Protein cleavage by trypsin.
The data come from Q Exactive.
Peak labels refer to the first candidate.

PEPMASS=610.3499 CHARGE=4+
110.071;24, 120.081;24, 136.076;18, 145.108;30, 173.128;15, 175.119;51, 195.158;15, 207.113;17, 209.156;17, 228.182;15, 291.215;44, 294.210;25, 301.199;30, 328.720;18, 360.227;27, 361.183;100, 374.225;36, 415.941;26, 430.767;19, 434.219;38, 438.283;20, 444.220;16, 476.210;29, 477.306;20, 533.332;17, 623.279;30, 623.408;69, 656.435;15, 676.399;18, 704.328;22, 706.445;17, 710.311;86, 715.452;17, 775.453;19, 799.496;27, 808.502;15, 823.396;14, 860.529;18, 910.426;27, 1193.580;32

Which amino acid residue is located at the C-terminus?
Arginine, R.

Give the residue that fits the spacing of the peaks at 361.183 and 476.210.
The residue mass of asparagine (N) with deamidation is 115.027, which matches the gap of 115.027.

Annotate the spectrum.
y1+ +R (175.119); y3+ +GE (361.183); y4+ +N(deam) (476.210); y5+ +F (623.279); y6+ +S (710.311); y7+ +I (823.396); y8+ +S (910.426); y11+ +PSV (1193.580); b1++ +(itraq4)-K(itraq4) (209.156); b3++ +VA (294.210); b4++ +C(cam) (374.225); b5+ +L (860.529); b5++ (430.767); b7++ +IK(itraq4) (623.408); b7+++ (415.941); b9++ +PS (715.452); b9+++ (477.306); b11++ +VS (808.502); b9-H2O++ (706.445); b11-H2O++ (799.496); imm. F (120.081); whole tag (145.108)

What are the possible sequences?
1. (itraq4)-K(itraq4)VAC(cam)LIK(itraq4)PSVSISFN(deam)GER, almost certain, 99%

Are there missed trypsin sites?
1, on the C-terminal side of K1.

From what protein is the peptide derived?
Fatty acid-binding protein 9 (Fabp9, O08716), residues 32 to 49; number of other genes with the same peptide: 1.

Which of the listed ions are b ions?
b1, b3, b4, b5, b7, b9 and b11.